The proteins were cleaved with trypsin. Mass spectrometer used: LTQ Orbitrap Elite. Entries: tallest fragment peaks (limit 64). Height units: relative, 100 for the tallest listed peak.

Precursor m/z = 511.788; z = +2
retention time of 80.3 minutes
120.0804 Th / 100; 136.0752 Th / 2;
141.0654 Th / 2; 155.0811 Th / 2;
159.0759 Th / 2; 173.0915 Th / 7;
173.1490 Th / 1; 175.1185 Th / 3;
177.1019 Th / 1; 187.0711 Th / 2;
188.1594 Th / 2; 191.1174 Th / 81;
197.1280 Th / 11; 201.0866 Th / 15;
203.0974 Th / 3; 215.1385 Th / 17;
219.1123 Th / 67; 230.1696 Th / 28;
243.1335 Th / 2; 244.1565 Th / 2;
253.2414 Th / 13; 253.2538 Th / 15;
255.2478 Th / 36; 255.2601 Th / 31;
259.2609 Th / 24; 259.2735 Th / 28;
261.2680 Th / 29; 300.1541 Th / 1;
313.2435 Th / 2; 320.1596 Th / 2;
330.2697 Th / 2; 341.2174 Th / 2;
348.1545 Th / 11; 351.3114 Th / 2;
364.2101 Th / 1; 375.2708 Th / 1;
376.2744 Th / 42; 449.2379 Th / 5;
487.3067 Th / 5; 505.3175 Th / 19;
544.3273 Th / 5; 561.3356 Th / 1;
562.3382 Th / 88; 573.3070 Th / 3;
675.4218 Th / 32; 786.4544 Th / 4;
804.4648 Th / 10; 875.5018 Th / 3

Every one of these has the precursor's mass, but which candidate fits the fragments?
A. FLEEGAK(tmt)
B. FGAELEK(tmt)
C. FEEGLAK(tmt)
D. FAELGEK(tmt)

D

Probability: 99%
Assignments:
- 120.0804: immonium F
- 159.0759: internal-GE-CO
- 173.0915: internal-AE-CO
- 187.0711: internal-GE
- 191.1174: a2
- 201.0866: internal-AE
- 215.1385: internal-EL-CO
- 219.1123: b2
- 230.1696: tag ion
- 243.1335: internal-EL
- 300.1541: internal-ELG
- 320.1596: a3
- 348.1545: b3
- 376.2744: y1
- 487.3067: y2-H2O
- 505.3175: y2
- 544.3273: y3-H2O
- 562.3382: y3
- 675.4218: y4
- 786.4544: y5-H2O
- 804.4648: y5
- 875.5018: y6